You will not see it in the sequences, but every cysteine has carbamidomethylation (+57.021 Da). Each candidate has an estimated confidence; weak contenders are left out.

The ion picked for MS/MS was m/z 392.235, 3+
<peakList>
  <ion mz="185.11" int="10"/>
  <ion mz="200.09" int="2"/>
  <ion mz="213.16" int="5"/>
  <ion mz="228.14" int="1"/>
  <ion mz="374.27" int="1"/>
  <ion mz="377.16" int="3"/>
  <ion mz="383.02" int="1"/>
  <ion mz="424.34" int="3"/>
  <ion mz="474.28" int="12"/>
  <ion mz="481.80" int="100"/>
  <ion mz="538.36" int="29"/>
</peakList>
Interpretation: VIDLLR[+10.0083]DNAK[+8.0142] (0.90)
Modified residues: a heavy SILAC label on R6 and a heavy SILAC label on K10
Bonds covered: 3 of 9
Species: Staphylococcus aureus
Neutral mass: 1173.683 Da
Fragment ions: 481.80 (y(8)^2), 538.36 (y(9)^2), 185.11 (a(2)), 213.16 (b(2)), 424.34 (y(7)^2)

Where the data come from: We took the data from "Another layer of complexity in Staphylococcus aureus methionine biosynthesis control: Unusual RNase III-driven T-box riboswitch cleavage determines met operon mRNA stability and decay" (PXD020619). The sample was sourced from Staphylococcus aureus subsp. aureus str. Newman. Recorded for this sample: strain: Newman; material: cells; medium: chemically defined medium without methionine; treatment: methionine addition after methionine deprivation; dose: 10 mM methionine. Digestion protease: trypsin. The fragment scans are low resolution (about ±0.5 m/z).